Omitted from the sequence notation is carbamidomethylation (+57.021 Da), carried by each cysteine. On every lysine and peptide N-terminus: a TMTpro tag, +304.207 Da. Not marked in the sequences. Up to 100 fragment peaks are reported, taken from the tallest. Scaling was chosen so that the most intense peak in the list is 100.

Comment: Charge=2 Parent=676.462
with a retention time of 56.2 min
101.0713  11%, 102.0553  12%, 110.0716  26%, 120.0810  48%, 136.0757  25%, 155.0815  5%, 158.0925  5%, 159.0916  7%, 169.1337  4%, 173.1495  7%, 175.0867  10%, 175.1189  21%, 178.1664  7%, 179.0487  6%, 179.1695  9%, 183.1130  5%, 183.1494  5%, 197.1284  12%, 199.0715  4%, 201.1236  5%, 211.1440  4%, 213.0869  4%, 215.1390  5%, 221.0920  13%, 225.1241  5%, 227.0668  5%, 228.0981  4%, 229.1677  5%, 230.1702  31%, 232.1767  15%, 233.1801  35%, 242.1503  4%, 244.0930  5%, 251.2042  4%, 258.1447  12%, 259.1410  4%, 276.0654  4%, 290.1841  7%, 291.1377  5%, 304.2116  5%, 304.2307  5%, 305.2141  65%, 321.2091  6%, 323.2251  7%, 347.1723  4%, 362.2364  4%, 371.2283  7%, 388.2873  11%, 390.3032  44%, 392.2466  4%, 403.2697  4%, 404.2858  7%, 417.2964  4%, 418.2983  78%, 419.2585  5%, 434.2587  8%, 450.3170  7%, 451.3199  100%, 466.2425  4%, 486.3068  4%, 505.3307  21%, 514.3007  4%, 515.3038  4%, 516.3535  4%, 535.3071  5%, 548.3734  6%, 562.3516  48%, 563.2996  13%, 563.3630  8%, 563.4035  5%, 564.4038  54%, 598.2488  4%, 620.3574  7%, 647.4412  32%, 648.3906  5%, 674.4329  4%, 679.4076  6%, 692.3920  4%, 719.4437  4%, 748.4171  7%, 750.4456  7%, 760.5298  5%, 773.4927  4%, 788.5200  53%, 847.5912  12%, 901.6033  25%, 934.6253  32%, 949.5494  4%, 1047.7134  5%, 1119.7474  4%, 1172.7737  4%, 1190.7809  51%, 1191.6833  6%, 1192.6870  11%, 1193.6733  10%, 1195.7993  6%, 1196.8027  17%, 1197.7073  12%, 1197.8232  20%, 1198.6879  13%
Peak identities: 451.32 [y(1)+ +K], 564.40 [y(2)+ +L], 847.59 [y(5)+ +GLI], 934.63 [y(6)+ +S], 418.30 [b(1)+ +L], 505.33 [b(2)+ +S], 562.35 [b(3)+ +G], 788.52 [b(5)+ +LI], 901.60 [b(6)+ +L], 390.30 [a(1)+], 760.53 [a(5)+], 258.14 [internal SGL], 371.23 [internal SGLI], 305.21 [whole tag]
Top candidate: LSGLILK (low, 55%) or ISGIILK (very low, 15%) or anything else (very low, 30%)
Leucine and isoleucine cannot be told apart here.
Measured neutral mass: 1350.909 Da

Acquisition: Organism: Homo sapiens. Sample details: strain: HEK293; material: cells; fraction: 2. The sample was digested using trypsin. Acquisition details: instrument Q Exactive, fragmentation HCD.